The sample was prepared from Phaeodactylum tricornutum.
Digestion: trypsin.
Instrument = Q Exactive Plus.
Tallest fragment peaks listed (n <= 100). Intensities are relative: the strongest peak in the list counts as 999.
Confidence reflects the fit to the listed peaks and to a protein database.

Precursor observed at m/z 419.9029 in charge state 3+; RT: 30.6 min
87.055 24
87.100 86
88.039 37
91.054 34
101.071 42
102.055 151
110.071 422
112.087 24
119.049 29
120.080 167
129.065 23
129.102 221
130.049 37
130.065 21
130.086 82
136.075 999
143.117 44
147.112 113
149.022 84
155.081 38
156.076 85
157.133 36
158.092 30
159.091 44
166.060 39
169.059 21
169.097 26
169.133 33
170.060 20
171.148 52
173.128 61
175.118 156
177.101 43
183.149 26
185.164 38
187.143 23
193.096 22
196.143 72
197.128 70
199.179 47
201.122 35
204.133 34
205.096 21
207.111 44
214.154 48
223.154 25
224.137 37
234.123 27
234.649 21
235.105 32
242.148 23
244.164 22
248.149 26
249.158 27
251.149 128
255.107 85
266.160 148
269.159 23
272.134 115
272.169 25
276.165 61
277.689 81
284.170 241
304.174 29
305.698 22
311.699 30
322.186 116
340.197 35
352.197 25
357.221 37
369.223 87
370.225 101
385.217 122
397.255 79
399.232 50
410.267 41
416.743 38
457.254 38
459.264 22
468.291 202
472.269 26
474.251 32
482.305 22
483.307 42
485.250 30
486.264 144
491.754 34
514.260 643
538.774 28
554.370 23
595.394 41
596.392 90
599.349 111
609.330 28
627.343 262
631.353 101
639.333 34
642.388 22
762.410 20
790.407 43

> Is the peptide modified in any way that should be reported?
Modifications to report: none.

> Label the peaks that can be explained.
88.039: a1, 102.055: immonium E, 110.071: immonium H, 112.087: immonium R-NH3, 129.102: y1-H2O, 130.086: y1-NH3, 136.075: immonium Y, 147.112: y1, 207.111: internal YA-CO, 223.154: internal LH-CO, 234.649: y4²⁺, 235.105: internal YA, 251.149: internal LH, 255.107: b2-NH3, 266.160: y2-H2O, 272.134: b2, 284.170: y2, 322.186: internal ALH, 357.221: a3, 385.217: b3, 397.255: y3, 399.232: internal RLE, 468.291: y4, 485.250: internal YALH, 486.264: a4, 514.260: b4, 599.349: a5, 609.330: b5-H2O, 627.343: b5, 631.353: y5, 762.410: a6, 790.407: b6

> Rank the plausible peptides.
{"DRLELYALHK": "99%"}

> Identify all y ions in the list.
y1, y2, y3, y4 and y5.

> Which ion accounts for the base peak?
m/z 136.075 is identified as immonium Y, representing the immonium ion of tyrosine.

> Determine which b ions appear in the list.
b2, b3, b4, b5 and b6.